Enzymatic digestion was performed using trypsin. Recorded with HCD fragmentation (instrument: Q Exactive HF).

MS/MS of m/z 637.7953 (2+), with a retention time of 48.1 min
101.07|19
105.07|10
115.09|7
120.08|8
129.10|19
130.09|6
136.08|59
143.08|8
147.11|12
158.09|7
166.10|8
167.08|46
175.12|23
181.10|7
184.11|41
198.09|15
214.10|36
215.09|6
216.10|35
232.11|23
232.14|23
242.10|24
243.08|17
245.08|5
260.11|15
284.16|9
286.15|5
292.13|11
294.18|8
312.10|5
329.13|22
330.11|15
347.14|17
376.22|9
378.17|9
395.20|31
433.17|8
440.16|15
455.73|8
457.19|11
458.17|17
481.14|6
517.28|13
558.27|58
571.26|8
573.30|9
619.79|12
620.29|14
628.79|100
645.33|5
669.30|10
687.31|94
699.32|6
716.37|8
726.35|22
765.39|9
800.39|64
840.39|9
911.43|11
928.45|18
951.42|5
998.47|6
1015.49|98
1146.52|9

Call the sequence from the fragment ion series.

For the precursor at m/z 637.7953 in charge state 2+, the neutral mass is 1273.576 Da.

Reading the y ions from the C-terminus, with water plus a proton (19.018) as the start:
y1 175.12: +156.10 = R
y2 232.14: +57.02 = G
y3 395.20: +163.06 = Y
y4 558.27: +163.07 = Y
y5 687.31: +129.04 = E
y6 800.39: +113.08 = L/I
y7 928.45: +128.06 = Q
y8 1015.49: +87.04 = S
y9 1146.52: +131.03 = M
From the end of the y ladder to the whole peptide (MH+): 128.06 = Q

b-ion ladder, read starting at the N-terminus, from a single proton (1.007):
b2 260.11: +259.10 = perhaps C(+57.02) + V, or M + Q (order unknown)
b3 347.14: +87.03 = S

Matched to QMSQIEYYGR, 1273.576 Da calc. Caveat: nothing in these steps tells L from I.

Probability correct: 99%
Fragment assignments: a1 (101.07); Y immonium (136.08); y1-NH3 (158.09); y1 (175.12); internal-SQ-H2O (198.09); internal-SQ (216.10); a2 (232.11); y2 (232.14); b2-H2O (242.10); b2-NH3 (243.08); b2 (260.11); b3-H2O (329.13); b3-NH3 (330.11); b3 (347.14); y3-NH3 (378.17); y3 (395.20); y7-H2O++ (455.73); b4-H2O (457.19); b4-NH3 (458.17); y4 (558.27); b5-NH3 (571.26); prec-H2O++ (628.79); y5-H2O (669.30); y5 (687.31); b6-H2O (699.32); y6 (800.39); y7-NH3 (911.43); y7 (928.45); y8-NH3 (998.47); y8 (1015.49); y9 (1146.52)